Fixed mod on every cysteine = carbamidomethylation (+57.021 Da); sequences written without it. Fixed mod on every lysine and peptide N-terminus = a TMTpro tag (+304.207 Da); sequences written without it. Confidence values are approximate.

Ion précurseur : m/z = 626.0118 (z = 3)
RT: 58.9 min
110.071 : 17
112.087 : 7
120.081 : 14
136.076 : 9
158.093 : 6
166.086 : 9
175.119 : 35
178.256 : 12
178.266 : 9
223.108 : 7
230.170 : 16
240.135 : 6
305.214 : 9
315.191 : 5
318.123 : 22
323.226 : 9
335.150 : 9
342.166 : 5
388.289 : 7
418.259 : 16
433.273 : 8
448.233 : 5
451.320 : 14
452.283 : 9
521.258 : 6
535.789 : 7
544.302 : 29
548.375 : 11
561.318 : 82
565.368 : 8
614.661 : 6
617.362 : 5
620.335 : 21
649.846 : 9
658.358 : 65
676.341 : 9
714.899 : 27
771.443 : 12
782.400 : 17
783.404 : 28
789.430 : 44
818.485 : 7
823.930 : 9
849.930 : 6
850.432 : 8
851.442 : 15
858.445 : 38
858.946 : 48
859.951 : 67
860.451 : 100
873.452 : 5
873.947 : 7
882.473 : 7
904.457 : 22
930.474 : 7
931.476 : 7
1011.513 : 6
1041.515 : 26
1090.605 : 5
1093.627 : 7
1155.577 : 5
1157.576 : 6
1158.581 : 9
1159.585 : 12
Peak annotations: y1 (175.119); y2 (335.150); y3 (448.233); y4 (561.318); y5 (676.341); y6 (789.430); y7 (904.457); y8 (1041.515); y8 2+ (521.258); b1 (452.283); b2 (565.368); b4 2+ (418.259); b6 2+ (544.302); b8 2+ (658.358); b9 2+ (714.899); b10 2+ (771.443); y1-NH3 (158.093); y2-NH3 (318.123); b4-NH3 (818.485); b6-NH3 2+ (535.789); b8-NH3 2+ (649.846); prec-NH3 3+ (620.335); imm H (110.071); imm R-NH3 (112.087); imm F (120.081); cleaved tag (305.214)
What it could be:
- FLNRHDLDLICR (confidence 0.99)
Modifications: only the fixed ones
Elemental formula: C76[13C]7H135N23[15N]2O22S
Calculated mass: 1875.0110 Da
Matched intensity: 48%
Cleavages seen: 10 of 11
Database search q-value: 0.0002
Protein: Serine/threonine-protein phosphatase PP1-beta catalytic subunit (Ppp1cb, P62141)
Organism: Mus musculus
Residues the ladder does not order: N3-R4

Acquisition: Sample: Mus musculus. Experimental condition: material: heart. Peptides were generated by digestion with trypsin. The spectra come from Orbitrap Fusion Lumos, and fragmentation was by HCD.